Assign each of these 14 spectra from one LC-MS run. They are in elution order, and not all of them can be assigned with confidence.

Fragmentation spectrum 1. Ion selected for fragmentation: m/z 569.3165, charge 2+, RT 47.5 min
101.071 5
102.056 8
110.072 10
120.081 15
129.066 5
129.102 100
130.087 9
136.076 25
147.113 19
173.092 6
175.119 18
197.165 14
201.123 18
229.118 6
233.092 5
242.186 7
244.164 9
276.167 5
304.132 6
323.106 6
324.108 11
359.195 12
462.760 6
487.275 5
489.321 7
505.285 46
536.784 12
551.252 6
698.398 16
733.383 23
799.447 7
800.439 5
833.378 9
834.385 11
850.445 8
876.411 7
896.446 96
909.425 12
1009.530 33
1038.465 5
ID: KIYS[+27.9949]TLAGTR (0.55); alternatively KIYST[+27.9949]LAGTR (0.30)
The peaks do not settle the modification site.
Protein's organism: Mus musculus
Measured neutral mass: 1136.618 Da
Interpreted peaks (best match): 136.08 is Imm-Y, 175.12 is y1, 242.19 is b2, 276.17 is y2, 359.20 is b6-NH3 2+, 733.38 is y7, 896.45 is y8, 1009.53 is y9

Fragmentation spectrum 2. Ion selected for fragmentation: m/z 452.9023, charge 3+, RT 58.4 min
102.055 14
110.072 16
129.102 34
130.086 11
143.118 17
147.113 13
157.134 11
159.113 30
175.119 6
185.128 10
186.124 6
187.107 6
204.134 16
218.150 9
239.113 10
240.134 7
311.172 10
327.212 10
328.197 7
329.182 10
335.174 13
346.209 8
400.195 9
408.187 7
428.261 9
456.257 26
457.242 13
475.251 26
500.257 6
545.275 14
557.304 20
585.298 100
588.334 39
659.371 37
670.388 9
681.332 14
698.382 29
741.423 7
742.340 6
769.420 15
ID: SVTHANALT[+27.9949]VMGK (0.35)
Measured neutral mass: 1355.685 Da
Interpreted peaks: 110.07 is Imm-H, 129.10 is y1-H2O, 130.09 is y1-NH3, 147.11 is y1, 159.11 is a2, 186.12 is y2-H2O, 187.11 is b2, 204.13 is y2, 335.17 is y3, 545.28 is y5-H2O, 681.33 is b7

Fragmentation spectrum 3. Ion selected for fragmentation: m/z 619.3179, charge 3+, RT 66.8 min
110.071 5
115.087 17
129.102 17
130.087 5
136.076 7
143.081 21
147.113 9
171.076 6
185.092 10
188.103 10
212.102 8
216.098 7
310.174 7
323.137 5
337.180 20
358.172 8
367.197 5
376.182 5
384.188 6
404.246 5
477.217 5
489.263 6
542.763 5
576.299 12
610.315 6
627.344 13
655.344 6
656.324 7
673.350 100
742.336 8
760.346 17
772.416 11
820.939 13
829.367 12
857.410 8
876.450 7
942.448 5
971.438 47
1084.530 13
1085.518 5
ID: AASGTKEDPNLVPSIS[+27.9949]NK (0.85)
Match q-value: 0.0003
Measured neutral mass: 1854.932 Da
Interpreted peaks: 115.09 is a2, 129.10 is y1-H2O, 130.09 is y1-NH3, 143.08 is b2, 147.11 is y1, 185.09 is internal PS, 212.10 is b3-H2O, 216.10 is internal ASG, 337.18 is y6 2+, 358.17 is y3-H2O, 376.18 is y3, 477.22 is b10-H2O 2+, 489.26 is y4, 542.76 is b11 2+, 576.30 is y5, 655.34 is y6-H2O, 656.32 is y6-NH3, 673.35 is y6, 742.34 is b8-H2O, 760.35 is b8, 772.42 is y7, 857.41 is b9, 971.44 is b10, 1084.53 is b11

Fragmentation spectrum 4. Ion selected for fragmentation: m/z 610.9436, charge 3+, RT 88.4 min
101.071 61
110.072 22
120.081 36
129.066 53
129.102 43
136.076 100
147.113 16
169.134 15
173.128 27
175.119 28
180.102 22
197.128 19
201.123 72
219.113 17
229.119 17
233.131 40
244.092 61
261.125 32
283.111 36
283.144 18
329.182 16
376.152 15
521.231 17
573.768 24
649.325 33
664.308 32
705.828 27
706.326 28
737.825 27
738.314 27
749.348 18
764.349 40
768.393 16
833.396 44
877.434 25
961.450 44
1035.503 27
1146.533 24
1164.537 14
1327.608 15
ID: GADIM[+15.9949]YT[+27.9949]GTLDC[+57.0215]WRK (0.90)
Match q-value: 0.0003
Protein's organism: Mus musculus
Measured neutral mass: 1829.809 Da
Interpreted peaks: 101.07 is a2, 129.07 is b2, 129.10 is y1-H2O, 136.08 is Imm-Y, 147.11 is y1, 201.12 is internal DI-CO, 229.12 is internal DI, 233.13 is internal IM[+15.9949]-CO, 244.09 is b3, 261.13 is internal IM[+15.9949], 376.15 is internal DIM[+15.9949], 573.77 is y9-H2O 2+, 649.33 is y4, 664.31 is y10 2+, 705.83 is y11-CH4SO 2+, 706.33 is y11-CH4SO 2+ 13C, 737.83 is y11 2+, 764.35 is y5, 877.43 is y6, 961.45 is y7-NH3, 1035.50 is y8, 1146.53 is y9-H2O, 1164.54 is y9, 1327.61 is y10

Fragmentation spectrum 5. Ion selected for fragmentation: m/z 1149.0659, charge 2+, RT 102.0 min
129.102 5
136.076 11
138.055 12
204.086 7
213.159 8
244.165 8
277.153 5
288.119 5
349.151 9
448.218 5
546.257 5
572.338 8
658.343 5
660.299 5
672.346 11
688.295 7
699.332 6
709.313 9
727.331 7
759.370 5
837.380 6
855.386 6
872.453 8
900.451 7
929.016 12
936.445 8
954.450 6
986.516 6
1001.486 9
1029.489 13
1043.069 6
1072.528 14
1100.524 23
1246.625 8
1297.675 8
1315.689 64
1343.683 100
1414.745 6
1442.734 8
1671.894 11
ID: LYTEGYQVPPGATYT[+27.9949]AIEAPK (0.20); alternatively LYTEGYQVPPGAT[+27.9949]YTAIEAPK (0.15)
The peaks do not settle the modification site.
Measured neutral mass: 2296.117 Da
Interpreted peaks (best match): 129.10 is y1-H2O, 136.08 is Imm-Y, 244.17 is y2, 277.15 is b2, 288.12 is internal TEG, 349.15 is internal GYQ, 448.22 is internal GYQV, 546.26 is b5-H2O, 672.35 is y13 2+, 699.33 is a6, 709.31 is b6-H2O, 727.33 is b6, 837.38 is b7-H2O, 855.39 is b7, 936.45 is b8-H2O, 954.45 is b8, 1246.63 is y12, 1343.68 is y13, 1442.73 is y14

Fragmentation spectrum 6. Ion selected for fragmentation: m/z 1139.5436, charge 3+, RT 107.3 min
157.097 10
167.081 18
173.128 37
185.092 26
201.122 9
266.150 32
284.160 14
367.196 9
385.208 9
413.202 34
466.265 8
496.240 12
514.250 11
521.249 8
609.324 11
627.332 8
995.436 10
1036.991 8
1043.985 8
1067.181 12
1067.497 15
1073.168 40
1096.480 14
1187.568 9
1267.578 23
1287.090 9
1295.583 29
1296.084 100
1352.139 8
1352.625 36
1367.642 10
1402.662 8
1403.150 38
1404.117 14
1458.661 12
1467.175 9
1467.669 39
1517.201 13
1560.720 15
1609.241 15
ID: SLPSVETLGC[+71.0371]TSVIC[+57.0215]SDKTGTLTTNQMSVC[+57.0215]R (0.35)
Measured neutral mass: 3415.609 Da
Interpreted peaks: 173.13 is a2, 201.12 is b2, 266.15 is internal PSV-H2O, 284.16 is internal PSV, 367.20 is b4-H2O, 385.21 is b4, 413.20 is internal PSVE, 466.27 is b5-H2O, 514.25 is internal PSVET, 521.25 is y4, 627.33 is internal PSVETL, 995.44 is y8, 1096.48 is y9, 1287.09 is y23-NH3 2+, 1295.58 is y23 2+, 1352.14 is y24 2+, 1367.64 is y12, 1402.66 is y25 2+, 1458.66 is y26-NH3 2+, 1467.18 is y26 2+

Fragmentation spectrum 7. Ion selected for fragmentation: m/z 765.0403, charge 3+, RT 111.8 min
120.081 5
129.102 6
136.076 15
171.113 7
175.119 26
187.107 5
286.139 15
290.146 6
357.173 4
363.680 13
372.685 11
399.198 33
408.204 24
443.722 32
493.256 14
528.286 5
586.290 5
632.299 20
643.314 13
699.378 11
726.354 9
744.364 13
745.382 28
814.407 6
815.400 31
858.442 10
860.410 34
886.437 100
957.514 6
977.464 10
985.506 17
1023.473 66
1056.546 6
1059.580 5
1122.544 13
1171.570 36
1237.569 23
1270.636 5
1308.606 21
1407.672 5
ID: RGTGGVDTAAVADVYDIS[+27.9949]NIDR (0.85)
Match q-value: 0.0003
Protein's organism: Mus musculus
Measured neutral mass: 2292.099 Da
Interpreted peaks: 136.08 is Imm-Y, 171.11 is internal AV, 175.12 is y1, 286.14 is internal VAD, 290.15 is y2, 363.68 is b8-H2O 2+, 372.69 is b8 2+, 399.20 is b9-H2O 2+, 408.20 is b9 2+, 443.72 is b10 2+, 493.26 is b11 2+, 528.29 is b6, 586.29 is b13 2+, 632.30 is y5, 643.31 is b7, 726.35 is b8-H2O, 744.36 is b8, 745.38 is y6, 815.40 is b9, 858.44 is a10, 860.41 is y7, 886.44 is b10, 957.51 is a11, 985.51 is b11, 1023.47 is y8, 1056.55 is b12, 1122.54 is y9, 1171.57 is b13, 1237.57 is y10, 1270.64 is b14, 1308.61 is y11, 1407.67 is y12

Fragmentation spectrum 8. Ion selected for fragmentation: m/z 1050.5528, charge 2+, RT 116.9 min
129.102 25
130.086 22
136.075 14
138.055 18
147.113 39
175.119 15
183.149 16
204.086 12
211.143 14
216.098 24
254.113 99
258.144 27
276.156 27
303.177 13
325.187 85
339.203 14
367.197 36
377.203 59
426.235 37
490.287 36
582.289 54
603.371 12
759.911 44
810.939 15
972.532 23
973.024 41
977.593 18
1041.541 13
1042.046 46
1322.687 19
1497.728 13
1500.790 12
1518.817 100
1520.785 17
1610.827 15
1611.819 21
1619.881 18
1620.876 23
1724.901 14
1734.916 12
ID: [+27.9949]-GAPLNTPVTEDRFAILTEK (0.90)
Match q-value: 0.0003
Protein's organism: Mus musculus
Measured neutral mass: 2099.091 Da
Interpreted peaks: 129.10 is y1-H2O, 130.09 is y1-NH3, 147.11 is y1, 183.15 is internal PL-CO, 211.14 is internal PL, 216.10 is internal NT, 254.11 is b3, 258.14 is y2-H2O, 276.16 is y2, 325.19 is internal PLN, 339.20 is a4, 367.20 is b4, 377.20 is y3, 426.24 is internal PLNT, 490.29 is y4, 582.29 is b6, 603.37 is y5, 759.91 is y13 2+, 972.53 is y17 2+, 1041.54 is prec-H2O 2+, 1042.05 is prec-NH3 2+, 1322.69 is y11, 1497.73 is b14, 1518.82 is y13, 1610.83 is b15, 1611.82 is b15 13C

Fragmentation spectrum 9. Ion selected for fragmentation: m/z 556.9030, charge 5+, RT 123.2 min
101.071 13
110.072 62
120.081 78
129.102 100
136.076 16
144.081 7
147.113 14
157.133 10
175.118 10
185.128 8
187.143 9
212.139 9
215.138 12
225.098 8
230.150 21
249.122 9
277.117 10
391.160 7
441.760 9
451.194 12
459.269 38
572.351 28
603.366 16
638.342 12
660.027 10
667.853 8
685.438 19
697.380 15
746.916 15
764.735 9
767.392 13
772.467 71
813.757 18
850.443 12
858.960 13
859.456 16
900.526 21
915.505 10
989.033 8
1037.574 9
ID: ITKFENAFLSHVIS[+27.9949]QHQSLLGNIR (0.85)
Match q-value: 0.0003
Protein's organism: Mus musculus
Measured neutral mass: 2779.479 Da
Interpreted peaks: 101.07 is Imm-Q, 110.07 is Imm-H, 120.08 is Imm-F, 175.12 is y1, 187.14 is a2, 212.14 is internal TK-H2O, 215.14 is b2, 225.10 is internal SH, 230.15 is internal TK, 249.12 is internal FE-CO, 277.12 is internal FE, 391.16 is internal FEN, 441.76 is y8-H2O 2+, 459.27 is y4, 572.35 is y5, 685.44 is y6, 697.38 is y12 2+, 746.92 is y13 2+, 772.47 is y7, 850.44 is y15-NH3 2+, 858.96 is y15 2+, 859.46 is y15 2+ 13C, 900.53 is y8, 915.51 is y16 2+, 989.03 is y17 2+, 1037.57 is y9

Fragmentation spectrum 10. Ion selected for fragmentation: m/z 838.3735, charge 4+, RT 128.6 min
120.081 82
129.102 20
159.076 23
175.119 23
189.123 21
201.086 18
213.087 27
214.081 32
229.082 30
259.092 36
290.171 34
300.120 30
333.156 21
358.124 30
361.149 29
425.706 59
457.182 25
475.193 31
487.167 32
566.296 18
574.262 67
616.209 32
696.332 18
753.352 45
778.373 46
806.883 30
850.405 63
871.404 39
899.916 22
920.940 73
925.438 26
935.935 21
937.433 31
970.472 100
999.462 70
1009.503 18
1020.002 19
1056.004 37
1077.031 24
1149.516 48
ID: [+27.9949]-EAEEEFWQNQHPQPYIFPDSPGGTSFER (0.40)
Measured neutral mass: 3349.465 Da
Interpreted peaks: 120.08 is Imm-F, 175.12 is y1, 201.09 is a2, 229.08 is b2, 300.12 is internal PDS, 358.12 is b3, 425.71 is y8 2+, 487.17 is b4, 616.21 is b5, 696.33 is y6, 753.35 is y7, 850.41 is y8, 937.43 is y9, 1149.52 is y11

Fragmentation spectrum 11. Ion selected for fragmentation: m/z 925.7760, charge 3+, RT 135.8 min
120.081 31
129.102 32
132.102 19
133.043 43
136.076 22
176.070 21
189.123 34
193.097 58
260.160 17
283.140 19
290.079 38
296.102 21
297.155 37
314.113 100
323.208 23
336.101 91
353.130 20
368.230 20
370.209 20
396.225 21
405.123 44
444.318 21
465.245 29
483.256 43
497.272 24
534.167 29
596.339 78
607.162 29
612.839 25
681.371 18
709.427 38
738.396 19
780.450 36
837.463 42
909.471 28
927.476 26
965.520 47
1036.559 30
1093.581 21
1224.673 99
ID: [+27.9949]-FC[+57.0215]C[+57.0215]EPAGGLTSLTEPPKGPGFGVQAGL (0.35)
Measured neutral mass: 2774.306 Da
Interpreted peaks: 120.08 is Imm-F, 132.10 is y1, 133.04 is Imm-C(cam), 176.07 is b1, 189.12 is y2, 260.16 is y3, 283.14 is internal PAGG, 323.21 is internal PPK, 336.10 is b2, 370.21 is y4-H2O, 396.23 is internal PAGGL, 497.27 is internal PAGGLT, 607.16 is b4-H2O, 612.84 is y13 2+, 1224.67 is y13

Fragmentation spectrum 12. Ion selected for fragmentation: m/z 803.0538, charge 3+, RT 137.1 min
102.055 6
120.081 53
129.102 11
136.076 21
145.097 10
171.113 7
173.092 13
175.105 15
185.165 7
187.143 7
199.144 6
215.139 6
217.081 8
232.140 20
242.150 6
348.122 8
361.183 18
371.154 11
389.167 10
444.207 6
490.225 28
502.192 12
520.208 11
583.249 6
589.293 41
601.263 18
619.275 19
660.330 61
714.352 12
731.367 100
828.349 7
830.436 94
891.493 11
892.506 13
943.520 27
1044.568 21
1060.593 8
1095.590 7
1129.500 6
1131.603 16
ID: unknown
Measured neutral mass: 2406.140 Da

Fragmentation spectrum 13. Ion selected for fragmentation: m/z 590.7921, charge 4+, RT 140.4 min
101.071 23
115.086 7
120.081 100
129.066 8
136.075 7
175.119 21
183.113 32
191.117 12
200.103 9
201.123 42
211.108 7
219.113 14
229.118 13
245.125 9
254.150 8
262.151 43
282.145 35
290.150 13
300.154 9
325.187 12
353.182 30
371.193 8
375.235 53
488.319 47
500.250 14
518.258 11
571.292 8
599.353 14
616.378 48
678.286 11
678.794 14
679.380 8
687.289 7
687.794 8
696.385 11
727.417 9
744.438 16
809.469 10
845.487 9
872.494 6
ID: EVAAFAQFGSDLDAATQQLLSR with a sodium ion in place of a proton (+21.982 Da) (unlocalised) (0.90)
Protein's organism: Mus musculus
Measured neutral mass: 2359.139 Da
Interpreted peaks: 101.07 is Imm-Q, 120.08 is Imm-F, 175.12 is y1, 191.12 is internal AF-CO, 200.10 is internal AQ, 201.12 is a2, 211.11 is b2-H2O, 219.11 is internal AF, 229.12 is b2, 245.13 is y2-NH3, 262.15 is y2, 282.15 is b3-H2O, 290.15 is internal AAF, 300.15 is b3, 353.18 is b4-H2O, 371.19 is b4, 375.24 is y3, 488.32 is y4, 500.25 is b5-H2O, 518.26 is b5, 571.29 is b6-H2O, 599.35 is y5-NH3, 616.38 is y5, 727.42 is y6-NH3, 744.44 is y6, 845.49 is y7

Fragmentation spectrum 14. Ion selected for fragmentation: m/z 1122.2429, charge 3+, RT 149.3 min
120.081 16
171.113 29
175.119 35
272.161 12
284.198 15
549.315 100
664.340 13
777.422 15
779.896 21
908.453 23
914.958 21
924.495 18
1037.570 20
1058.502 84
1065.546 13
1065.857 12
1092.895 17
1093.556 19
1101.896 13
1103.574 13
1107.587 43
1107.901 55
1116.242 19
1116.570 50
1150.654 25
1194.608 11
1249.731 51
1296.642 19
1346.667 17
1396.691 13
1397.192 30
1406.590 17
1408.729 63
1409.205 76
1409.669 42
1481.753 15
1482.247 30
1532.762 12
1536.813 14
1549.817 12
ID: VALTGLTVAEYFRDQEGQDVLLFIDNIFR plus a sodium ion in place of a proton (+21.982 Da), site not determined (0.40)
Measured neutral mass: 3363.707 Da
Interpreted peaks: 120.08 is Imm-F, 171.11 is b2, 175.12 is y1, 272.16 is internal LTG, 284.20 is b3, 549.32 is y4, 664.34 is y5, 777.42 is y6, 779.90 is b14 2+, 908.45 is b16 2+, 924.50 is y7, 1037.57 is y8, 1058.50 is b19 2+, 1065.55 is y27 3+, 1116.24 is prec-H2O 3+, 1116.57 is prec-NH3 3+, 1150.65 is y9, 1194.61 is y19 2+, 1249.73 is y10, 1296.64 is y21-H2O 2+, 1346.67 is y22-NH3 2+, 1396.69 is y23-H2O 2+, 1397.19 is y23-NH3 2+, 1408.73 is b25 2+, 1481.75 is y25-H2O 2+, 1482.25 is y25-NH3 2+, 1532.76 is y26-NH3 2+, 1549.82 is y13

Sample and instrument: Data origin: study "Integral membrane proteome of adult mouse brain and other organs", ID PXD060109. This sample is of Mus musculus origin. Experimental condition: genotype: wild type; material: heart; extract: integral membrane fraction (carbonate-extracted); time: adult. Digestion protease: trypsin.